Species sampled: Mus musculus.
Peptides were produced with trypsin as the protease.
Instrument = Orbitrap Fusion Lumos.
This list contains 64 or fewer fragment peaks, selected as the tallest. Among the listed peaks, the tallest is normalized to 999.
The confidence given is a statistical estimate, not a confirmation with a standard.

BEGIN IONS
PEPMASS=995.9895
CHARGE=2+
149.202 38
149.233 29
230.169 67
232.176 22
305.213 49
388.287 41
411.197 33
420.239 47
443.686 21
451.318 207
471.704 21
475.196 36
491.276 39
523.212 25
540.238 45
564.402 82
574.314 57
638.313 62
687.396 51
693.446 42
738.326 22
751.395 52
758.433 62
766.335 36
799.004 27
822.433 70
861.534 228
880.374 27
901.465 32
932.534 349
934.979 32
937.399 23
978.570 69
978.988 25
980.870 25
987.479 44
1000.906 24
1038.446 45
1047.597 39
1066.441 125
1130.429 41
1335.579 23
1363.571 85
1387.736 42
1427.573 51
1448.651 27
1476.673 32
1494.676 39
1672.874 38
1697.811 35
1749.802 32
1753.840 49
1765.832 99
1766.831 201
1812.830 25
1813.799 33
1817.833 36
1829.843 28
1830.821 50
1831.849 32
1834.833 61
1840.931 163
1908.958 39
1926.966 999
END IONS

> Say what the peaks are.
451.318  y1 +K(+304.21)
564.402  y2 +I
693.446  y3 +E
861.534  y5 +PA
1047.597  y7 +GE
1387.736  y10 +PEN
1672.874  y12 +RE
901.465  y13²⁺ +E
475.196  b3 +(+42.01)-M(+15.99)ER
1130.429  b9
1427.573  b12 +PAE
411.197  b3-CH4SO
540.238  b4-CH4SO
766.335  b6-CH4SO
880.374  b7-CH4SO
937.399  b8-CH4SO
1066.441  b9-CH4SO
1363.571  b12-CH4SO
987.479  prec-NH3²⁺
305.213  whole tag

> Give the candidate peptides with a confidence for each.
{"(+42.01)-M(+15.99)EREPENGEPAEIK(+304.21)": 0.99}

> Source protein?
Spartin (Spart, Q8R1X6), residues 1 to 14.

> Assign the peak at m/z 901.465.
Ion: y13²⁺. m/z: 901.465. Corresponds to the last 13 residues (EREPENGEPAEIK), charge 2+.

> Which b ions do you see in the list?
b3, b9 and b12.

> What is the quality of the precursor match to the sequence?
The theoretical value, m/z 995.9892, yields a relative error of +0.3 ppm.